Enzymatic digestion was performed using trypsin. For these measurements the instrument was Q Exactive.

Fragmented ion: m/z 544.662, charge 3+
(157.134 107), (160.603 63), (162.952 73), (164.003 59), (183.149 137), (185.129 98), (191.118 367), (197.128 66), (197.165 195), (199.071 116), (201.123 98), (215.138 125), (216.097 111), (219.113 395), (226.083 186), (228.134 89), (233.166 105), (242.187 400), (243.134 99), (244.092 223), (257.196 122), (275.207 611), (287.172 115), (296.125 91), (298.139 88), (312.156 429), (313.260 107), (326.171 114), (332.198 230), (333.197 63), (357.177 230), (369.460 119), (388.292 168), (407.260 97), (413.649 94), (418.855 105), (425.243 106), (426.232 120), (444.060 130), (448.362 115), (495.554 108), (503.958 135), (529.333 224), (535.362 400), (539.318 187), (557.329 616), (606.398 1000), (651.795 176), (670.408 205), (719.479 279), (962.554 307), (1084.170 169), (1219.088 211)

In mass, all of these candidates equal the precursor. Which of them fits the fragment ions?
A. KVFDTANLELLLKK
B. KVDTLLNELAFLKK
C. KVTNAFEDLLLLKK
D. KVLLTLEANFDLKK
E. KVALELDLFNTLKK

Candidate B: KVDTLLNELAFLKK. The number of matched b and y ions is 2 for A, 8 for B, 2 for C, 2 for D and 2 for E.

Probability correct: 99%
Ion assignments:
606.398 y(5)
557.329 b(5)
275.207 y(2)
242.187 internal LK
535.362 y(4)
219.113 internal AF
191.118 internal AF-CO
962.554 y(8)
719.479 y(6)
357.177 internal LNE
332.198 internal LAF
529.333 a(5)
244.092 internal NE
670.408 b(6)
539.318 b(5)-H2O
226.083 internal NE-H2O
388.292 y(3)
215.138 internal TL
257.196 y(2)-H2O
426.232 b(4)-H2O
326.171 b(3)-NH3
216.097 internal NE-CO
157.134 internal LA-CO
243.134 internal EL
185.129 internal LA
228.134 internal LN
197.128 internal TL-H2O